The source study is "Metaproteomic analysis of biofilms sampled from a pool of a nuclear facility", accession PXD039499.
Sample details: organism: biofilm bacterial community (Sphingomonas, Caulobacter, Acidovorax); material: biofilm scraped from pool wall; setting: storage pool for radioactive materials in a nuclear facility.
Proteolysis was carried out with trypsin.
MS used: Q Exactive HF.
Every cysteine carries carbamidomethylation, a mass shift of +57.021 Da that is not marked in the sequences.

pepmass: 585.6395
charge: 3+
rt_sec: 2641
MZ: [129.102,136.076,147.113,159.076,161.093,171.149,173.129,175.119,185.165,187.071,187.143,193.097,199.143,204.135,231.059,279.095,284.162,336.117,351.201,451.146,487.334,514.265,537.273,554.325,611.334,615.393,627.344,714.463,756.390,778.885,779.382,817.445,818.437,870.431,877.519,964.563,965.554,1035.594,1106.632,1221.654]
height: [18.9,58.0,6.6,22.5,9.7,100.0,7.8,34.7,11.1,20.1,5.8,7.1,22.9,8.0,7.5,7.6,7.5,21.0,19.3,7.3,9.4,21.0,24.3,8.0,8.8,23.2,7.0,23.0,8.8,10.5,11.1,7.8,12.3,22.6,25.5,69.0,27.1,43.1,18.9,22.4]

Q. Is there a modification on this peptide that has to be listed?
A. Nope.

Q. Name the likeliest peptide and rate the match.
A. VVDGYDAASYVQALKR, probability 0.99

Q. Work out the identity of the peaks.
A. 136.076 immonium Y, 159.076 int(AS), 171.149 a(2), 175.119 y(1), 187.071 int(DA), 199.143 b(2), 279.095 int(YD), 336.117 int(DGY), 451.146 int(DGYD), 487.334 y(4), 611.334 y(11)++, 615.393 y(5), 714.463 y(6), 778.885 y(14)++, 779.382 y(14)++ M+1, 877.519 y(7), 964.563 y(8), 1035.594 y(9), 1106.632 y(10), 1221.654 y(11)

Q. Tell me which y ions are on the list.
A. y1, y4, y5, y6, y7, y8, y9, y10, y11 and y14.

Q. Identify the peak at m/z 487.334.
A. m/z 487.334 is labelled y(4), which refers to the last 4 residues (ALKR), charge 1+.

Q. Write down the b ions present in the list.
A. b2.